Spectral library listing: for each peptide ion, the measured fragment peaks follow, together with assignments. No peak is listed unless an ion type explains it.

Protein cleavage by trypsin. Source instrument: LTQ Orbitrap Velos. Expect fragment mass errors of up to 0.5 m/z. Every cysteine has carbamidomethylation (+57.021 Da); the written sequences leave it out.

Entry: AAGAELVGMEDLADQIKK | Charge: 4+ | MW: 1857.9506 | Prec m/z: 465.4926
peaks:
mass=306.80, height=13 <b7²⁺>
mass=416.90, height=14 <y11³⁺>
mass=443.65, height=22 <y12-H2O³⁺>
mass=449.72, height=14 <y12³⁺>
mass=513.33, height=31 <b6>
mass=514.37, height=7 <b6+i>
mass=554.15, height=46 <y15³⁺>
mass=595.99, height=10 <y10²⁺>
mass=624.58, height=100 <y11²⁺>
mass=669.36, height=2 <b8>
mass=674.10, height=13 <y12²⁺>
Certainty: almost certain

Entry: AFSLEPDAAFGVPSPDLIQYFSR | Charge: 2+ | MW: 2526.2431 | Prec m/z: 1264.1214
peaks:
mass=530.28, height=1 <b5-H2O>
mass=700.33, height=3 <y5>
mass=701.43, height=1 <y5+i>
mass=902.39, height=4 <b9>
mass=926.50, height=4 <y7>
mass=990.75, height=9 <y18²⁺>
mass=1031.55, height=3 <b10-H2O>
mass=1032.45, height=1 <b10-H2O+i>
mass=1049.41, height=5 <b10>
mass=1050.49, height=2 <b10+i>
mass=1106.54, height=3 <b11>
mass=1107.56, height=2 <b11+i>
mass=1138.58, height=4 <y9>
mass=1139.53, height=2 <y9+i>
mass=1187.58, height=11 <b12-H2O>
mass=1188.56, height=10 <b12-H2O+i>
mass=1205.55, height=38 <b12>
mass=1206.59, height=20 <b12+i>
mass=1322.65, height=100 <y11>
mass=1323.67, height=62 <y11+i>
mass=1389.66, height=3 <b14>
mass=1421.76, height=3 <y12>
mass=1422.84, height=2 <y12+i>
mass=1478.71, height=14 <y13>
mass=1479.74, height=9 <y13+i>
mass=1625.85, height=9 <y14>
mass=1626.82, height=8 <y14+i>
mass=1979.92, height=5 <y18>
Certainty: almost certain

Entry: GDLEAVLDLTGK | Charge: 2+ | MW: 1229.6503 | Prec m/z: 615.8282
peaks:
mass=204.13, height=11 <y2>
mass=286.22, height=8 <b3>
mass=305.22, height=22 <y3>
mass=397.29, height=7 <b4-H2O>
mass=415.26, height=19 <b4>
mass=418.34, height=18 <y4>
mass=468.34, height=10 <b5-H2O>
mass=486.33, height=34 <b5>
mass=487.35, height=6 <b5+i>
mass=515.42, height=6 <y5-H2O>
mass=533.39, height=84 <y5>
mass=534.40, height=18 <y5+i>
mass=567.37, height=13 <b6-H2O>
mass=585.34, height=81 <b6>
mass=586.49, height=25 <b6+i>
mass=606.77, height=33 <precursor-H2O²⁺>
mass=646.44, height=100 <y6>
mass=647.47, height=29 <y6+i>
mass=698.39, height=65 <b7>
mass=699.45, height=21 <b7+i>
mass=745.53, height=59 <y7>
mass=746.54, height=22 <y7+i>
mass=813.38, height=14 <b8>
mass=814.52, height=8 <b8+i>
mass=816.51, height=62 <y8>
mass=817.55, height=22 <y8+i>
mass=926.51, height=28 <b9>
mass=945.59, height=19 <y9>
mass=946.59, height=8 <y9+i>
mass=1027.55, height=27 <b10>
mass=1028.57, height=17 <b10+i>
Certainty: almost certain

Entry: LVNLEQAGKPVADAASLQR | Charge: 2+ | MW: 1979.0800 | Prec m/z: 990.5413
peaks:
mass=327.24, height=2 <b3>
mass=485.37, height=3 <y4-H2O>
mass=503.36, height=3 <y4>
mass=569.39, height=2 <b5>
mass=645.41, height=32 <y6>
mass=646.50, height=10 <y6+i>
mass=669.41, height=4 <a6>
mass=679.52, height=3 <b6-H2O>
mass=750.55, height=4 <b7-H2O>
mass=751.51, height=9 <b7-NH3>
mass=752.52, height=2 <b7-NH3+i>
mass=760.34, height=5 <y7>
mass=768.46, height=9 <b7>
mass=808.52, height=3 <b8-NH3>
mass=825.44, height=4 <b8>
mass=827.59, height=4 <y16²⁺>
mass=831.54, height=9 <y8>
mass=832.49, height=2 <y8+i>
mass=884.64, height=8 <y17²⁺>
mass=930.53, height=2 <y9>
mass=935.48, height=3 <b9-H2O>
mass=953.55, height=8 <b9>
mass=954.53, height=4 <b9+i>
mass=1010.57, height=3 <y10-NH3>
mass=1027.58, height=100 <y10>
mass=1028.55, height=46 <y10+i>
mass=1149.56, height=3 <b11>
mass=1155.65, height=7 <y11>
mass=1156.59, height=5 <y11+i>
mass=1212.67, height=25 <y12>
mass=1213.73, height=14 <y12+i>
mass=1283.68, height=12 <y13>
mass=1284.76, height=8 <y13+i>
mass=1335.71, height=15 <b13>
mass=1336.75, height=10 <b13+i>
mass=1394.72, height=3 <y14-NH3>
mass=1395.86, height=2 <y14-NH3+i>
mass=1411.87, height=6 <y14>
mass=1412.83, height=5 <y14+i>
mass=1540.84, height=3 <y15>
mass=1541.80, height=3 <y15+i>
Certainty: almost certain

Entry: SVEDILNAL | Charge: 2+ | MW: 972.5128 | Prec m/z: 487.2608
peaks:
mass=317.24, height=50 <y3>
mass=413.28, height=22 <y4-NH3 or b4-H2O>
mass=430.33, height=94 <y4>
mass=526.32, height=12 <b5-H2O>
mass=544.35, height=100 <b5>
mass=657.39, height=86 <b6>
mass=771.43, height=23 <b7>
mass=842.42, height=45 <b8>
Certainty: almost certain